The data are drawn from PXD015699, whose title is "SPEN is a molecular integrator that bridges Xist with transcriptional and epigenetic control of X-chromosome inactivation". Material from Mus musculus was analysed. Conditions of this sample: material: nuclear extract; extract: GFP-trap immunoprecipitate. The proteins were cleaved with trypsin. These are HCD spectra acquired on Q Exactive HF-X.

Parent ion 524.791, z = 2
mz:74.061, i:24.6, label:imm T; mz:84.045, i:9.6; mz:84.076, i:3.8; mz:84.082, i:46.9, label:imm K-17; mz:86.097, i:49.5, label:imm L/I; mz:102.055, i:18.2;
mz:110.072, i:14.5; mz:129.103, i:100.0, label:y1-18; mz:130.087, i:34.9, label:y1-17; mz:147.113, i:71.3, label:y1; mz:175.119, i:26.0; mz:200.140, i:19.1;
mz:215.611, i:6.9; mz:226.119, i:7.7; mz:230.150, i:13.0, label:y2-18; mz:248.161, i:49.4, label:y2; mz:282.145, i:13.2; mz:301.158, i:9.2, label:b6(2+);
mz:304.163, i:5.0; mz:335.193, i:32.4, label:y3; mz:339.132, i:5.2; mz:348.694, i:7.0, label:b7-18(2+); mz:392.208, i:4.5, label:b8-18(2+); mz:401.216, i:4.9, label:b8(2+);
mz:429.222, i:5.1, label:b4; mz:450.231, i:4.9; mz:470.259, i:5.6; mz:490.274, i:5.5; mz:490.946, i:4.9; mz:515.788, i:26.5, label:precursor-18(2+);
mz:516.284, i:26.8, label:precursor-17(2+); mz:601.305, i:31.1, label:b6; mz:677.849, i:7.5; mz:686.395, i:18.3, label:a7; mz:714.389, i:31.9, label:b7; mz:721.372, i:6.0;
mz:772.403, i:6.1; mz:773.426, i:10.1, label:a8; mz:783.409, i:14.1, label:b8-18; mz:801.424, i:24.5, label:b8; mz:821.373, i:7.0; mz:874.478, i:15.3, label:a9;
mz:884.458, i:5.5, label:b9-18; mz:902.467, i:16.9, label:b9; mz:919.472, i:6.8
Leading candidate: RSNAATLSTK, 99%
Modifications: none
Molecular formula: C42H77N15O16
Calculated mass: 1047.5673 Da
Intensity explained: 79%
Cleavages seen: 5 of 9
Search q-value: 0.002
Species: Mus musculus
Precursor neutral mass: 1047.567 Da
Residues the ladder does not order: R1-A4, A5-T6